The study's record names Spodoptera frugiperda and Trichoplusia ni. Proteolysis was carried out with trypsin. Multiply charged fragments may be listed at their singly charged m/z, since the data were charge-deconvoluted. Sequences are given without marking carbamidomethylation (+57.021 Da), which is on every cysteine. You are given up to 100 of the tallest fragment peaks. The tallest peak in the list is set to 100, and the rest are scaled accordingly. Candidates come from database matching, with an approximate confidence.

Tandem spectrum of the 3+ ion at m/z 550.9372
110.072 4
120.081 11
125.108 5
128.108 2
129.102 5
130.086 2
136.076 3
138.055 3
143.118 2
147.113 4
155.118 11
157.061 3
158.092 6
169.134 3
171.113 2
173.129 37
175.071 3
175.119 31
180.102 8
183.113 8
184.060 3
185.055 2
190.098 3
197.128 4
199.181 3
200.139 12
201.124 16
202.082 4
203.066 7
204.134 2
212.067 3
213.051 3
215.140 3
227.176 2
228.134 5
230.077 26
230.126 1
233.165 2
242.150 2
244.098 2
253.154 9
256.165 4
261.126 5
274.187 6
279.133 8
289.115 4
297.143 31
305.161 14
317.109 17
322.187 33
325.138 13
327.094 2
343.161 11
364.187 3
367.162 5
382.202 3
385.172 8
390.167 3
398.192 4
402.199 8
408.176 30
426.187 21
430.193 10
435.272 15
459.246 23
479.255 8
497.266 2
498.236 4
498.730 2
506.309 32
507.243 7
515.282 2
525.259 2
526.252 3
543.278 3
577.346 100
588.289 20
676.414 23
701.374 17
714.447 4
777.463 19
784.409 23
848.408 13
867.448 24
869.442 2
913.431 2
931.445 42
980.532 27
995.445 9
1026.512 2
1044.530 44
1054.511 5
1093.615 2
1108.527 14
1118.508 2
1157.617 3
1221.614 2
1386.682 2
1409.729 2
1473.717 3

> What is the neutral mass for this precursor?
Result 1649.790 Da; calc: (m/z − 1.00728) × 3.

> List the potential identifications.
LSDNILM[Oxidation]M[Oxidation]LEHFR (confidence 0.99)

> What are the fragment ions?
ion	m/z
immonium H	110.072
immonium F	120.081
y1-NH3	158.092
a2	173.129
y1	175.119
b2-H2O	183.113
b2	201.124
y3(2+)	230.126
y2-NH3	305.161
internal-SDN	317.109
y2	322.187
internal-DNI	343.161
internal-M[Oxidation]LE	390.167
a4	402.199
b4	430.193
y3	459.246
a5	515.282
b5-NH3	526.252
b5	543.278
y4	588.289
y5	701.374
y6-CH4SO	784.409
y6	848.408
y7-CH4SO	931.445
y7	995.445
y8-CH4SO	1044.530
y8	1108.527
y9-CH4SO	1157.617
y9	1221.614
y11-CH4SO	1386.682
y12-CH4SO	1473.717

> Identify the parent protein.
SFRICE_032319 (SFRICE_032319, A0A2H1WHE6, Spodoptera frugiperda), residues 491 to 503; number of other genes with the same peptide: 1.

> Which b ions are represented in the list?
b2, b4 and b5.

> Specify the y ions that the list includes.
y1, y2, y3, y4, y5, y6, y7, y8 and y9.

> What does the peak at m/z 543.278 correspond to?
The peak at m/z 543.278 is b5: the first 5 residues (LSDNI), charge 1+.